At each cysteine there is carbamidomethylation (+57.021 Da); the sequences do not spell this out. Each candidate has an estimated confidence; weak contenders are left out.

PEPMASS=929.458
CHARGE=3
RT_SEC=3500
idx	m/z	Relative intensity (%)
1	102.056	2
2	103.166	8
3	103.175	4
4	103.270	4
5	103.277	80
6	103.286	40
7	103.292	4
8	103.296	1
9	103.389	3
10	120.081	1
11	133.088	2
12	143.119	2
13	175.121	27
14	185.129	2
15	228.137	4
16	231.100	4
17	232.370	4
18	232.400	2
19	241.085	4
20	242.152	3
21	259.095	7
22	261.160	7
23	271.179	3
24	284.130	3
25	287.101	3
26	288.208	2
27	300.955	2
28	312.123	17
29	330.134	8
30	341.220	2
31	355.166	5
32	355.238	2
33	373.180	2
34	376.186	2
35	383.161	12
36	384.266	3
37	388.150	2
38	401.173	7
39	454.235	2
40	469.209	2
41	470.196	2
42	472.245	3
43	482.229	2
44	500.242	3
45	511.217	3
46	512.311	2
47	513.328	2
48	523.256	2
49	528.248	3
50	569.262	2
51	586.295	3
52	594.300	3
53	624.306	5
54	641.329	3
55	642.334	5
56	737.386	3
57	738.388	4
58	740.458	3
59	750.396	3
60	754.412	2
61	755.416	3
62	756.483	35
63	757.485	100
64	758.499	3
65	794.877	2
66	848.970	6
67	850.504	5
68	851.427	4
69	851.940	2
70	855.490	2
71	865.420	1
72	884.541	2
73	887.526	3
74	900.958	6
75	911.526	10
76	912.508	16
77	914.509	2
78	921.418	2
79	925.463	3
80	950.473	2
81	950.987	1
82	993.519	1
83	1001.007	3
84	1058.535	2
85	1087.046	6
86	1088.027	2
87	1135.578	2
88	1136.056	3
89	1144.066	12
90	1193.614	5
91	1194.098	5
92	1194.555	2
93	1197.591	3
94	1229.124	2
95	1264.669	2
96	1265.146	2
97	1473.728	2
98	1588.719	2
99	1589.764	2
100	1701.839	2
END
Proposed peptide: EEAAVNGDTVVIDFEGFKDGVAFDGGK [0.99]
Modifications: none
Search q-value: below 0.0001
From protein: Trigger factor (tig, A0A4R9CHU2)
Protein positions: 156-182
Species: Carnobacterium divergens
Precursor neutral mass: 2785.352 Da
Residues the ladder does not order: F14-E15, G16-F17, G20-V21, G25-K27
Marked peaks: a1 at 102.056, Imm-F at 120.081, internal GVA at 228.137, a2 at 231.100, b2-18 at 241.085, internal AAV at 242.152, b2 at 259.095, y3 at 261.160, internal NGD at 287.101, b3-18 at 312.123, b3 at 330.134, a4 at 373.180, y4 at 376.186, b4-18 at 383.161, internal NGDT at 388.150, b4 at 401.173, a5 at 472.245, b5-18 at 482.229, b5 at 500.242, y5 at 523.256, y6 at 594.300, y8 at 750.396, y15^2 at 794.877, y16^2 at 851.427, y9 at 865.420, y17^2 at 900.958, y18^2 at 950.473, y10 at 993.519, y19^2 at 1001.007, y20^2 at 1058.535, y21^2 at 1087.046, b21-18^2 at 1088.027, y22^2 at 1144.066, y23^2 at 1193.614, y12 at 1197.591, y24^2 at 1229.124, y14 at 1473.728, y15 at 1588.719, b15 at 1589.764, y16 at 1701.839

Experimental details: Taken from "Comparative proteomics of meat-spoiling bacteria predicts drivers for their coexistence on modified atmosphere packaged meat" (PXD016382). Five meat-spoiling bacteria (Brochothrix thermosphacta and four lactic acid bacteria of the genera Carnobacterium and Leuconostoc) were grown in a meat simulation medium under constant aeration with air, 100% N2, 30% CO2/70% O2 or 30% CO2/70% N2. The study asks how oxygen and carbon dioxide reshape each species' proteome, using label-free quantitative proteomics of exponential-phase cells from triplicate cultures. Recorded for this sample: material: bacterial cells; medium: meat simulation medium; time: exponential growth phase. Enzyme used for proteolysis: trypsin. Instrument: Q Exactive HF-X, HCD.